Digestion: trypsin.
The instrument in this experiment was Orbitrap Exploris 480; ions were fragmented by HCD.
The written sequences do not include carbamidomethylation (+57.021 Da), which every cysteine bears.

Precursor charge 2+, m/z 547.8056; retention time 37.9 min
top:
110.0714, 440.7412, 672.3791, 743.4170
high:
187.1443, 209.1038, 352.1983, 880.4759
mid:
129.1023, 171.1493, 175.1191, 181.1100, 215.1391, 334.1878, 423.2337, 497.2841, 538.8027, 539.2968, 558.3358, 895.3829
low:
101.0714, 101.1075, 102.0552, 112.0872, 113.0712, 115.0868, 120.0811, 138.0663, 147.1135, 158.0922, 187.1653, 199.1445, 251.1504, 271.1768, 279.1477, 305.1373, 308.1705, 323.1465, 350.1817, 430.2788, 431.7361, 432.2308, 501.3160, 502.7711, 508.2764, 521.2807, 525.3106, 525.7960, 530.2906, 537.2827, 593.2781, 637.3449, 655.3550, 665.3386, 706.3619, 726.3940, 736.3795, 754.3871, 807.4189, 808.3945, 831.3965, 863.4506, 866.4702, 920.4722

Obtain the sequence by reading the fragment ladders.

The precursor has m/z 547.8056 and charge 2+, which gives a neutral mass of 1093.597 Da.

The y ions, taken from the C-terminus, build up from water plus a proton (19.018):
y1 175.1191: +156.1013 = R
y? 430.2788: +255.1597 = a gap, perhaps R + V
y? 501.3160: +71.0372 = A
y? 558.3358: +57.0198 = G
y? 672.3791: +114.0433 = N
y? 743.4170: +71.0379 = A
y? 880.4759: +137.0589 = H
Subtract the last y ion from the whole peptide (MH+): 214.13 = a gap, perhaps L/I + T

From the N-terminus, the b series, with one proton (1.007) as its origin:
b2 215.1391: +214.1318 = a gap, perhaps L/I + T
b3 352.1983: +137.0592 = H
b4 423.2337: +71.0354 = A
b5 537.2827: +114.0490 = N
b? 665.3386: +128.0559 = a gap, perhaps Q, or A + G
b? 736.3795: +71.0409 = A
b? 807.4189: +71.0394 = A
From the final b ion to the full peptide (MH+, water subtracted): 269.17 = a gap, perhaps L/I + R

Between the cleavages of b 807.4189 and y 175.1191, by the precursor mass: 113.07 = L/I

Partial sequence: [214.1318 Da]HANGAAALR. L is written for L/I.

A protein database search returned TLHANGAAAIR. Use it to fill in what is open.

TL accounts for the 214.1318 gap (calc. 214.132).
Its calculated mass is 1093.599 Da, and the precursor gives 1093.597.

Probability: 0.99
Peak annotations: 440.7412 is y9(2+), 743.4170 is y8, 110.0714 is imm H, 672.3791 is y7, 352.1983 is b3, 880.4759 is y9, 187.1443 is a2, 209.1038 is internal HA, 558.3358 is y6, 175.1191 is y1, 423.2337 is b4, 539.2968 is precursor-NH3(2+), 334.1878 is b3-H2O, 181.1100 is internal HA-CO, 497.2841 is y10(2+), 215.1391 is b2, 538.8027 is precursor-H2O(2+), 432.2308 is y9-NH3(2+), 251.1504 is internal LH, 637.3449 is a7, 655.3550 is y7-NH3, 430.2788 is y4, 736.3795 is b8, 807.4189 is b9, 501.3160 is y5, 323.1465 is internal HAN, 271.1768 is y2-NH3, 537.2827 is b5, 112.0872 is imm R-NH3, 863.4506 is y9-NH3, 726.3940 is y8-NH3, 665.3386 is b7, 158.0922 is y1-NH3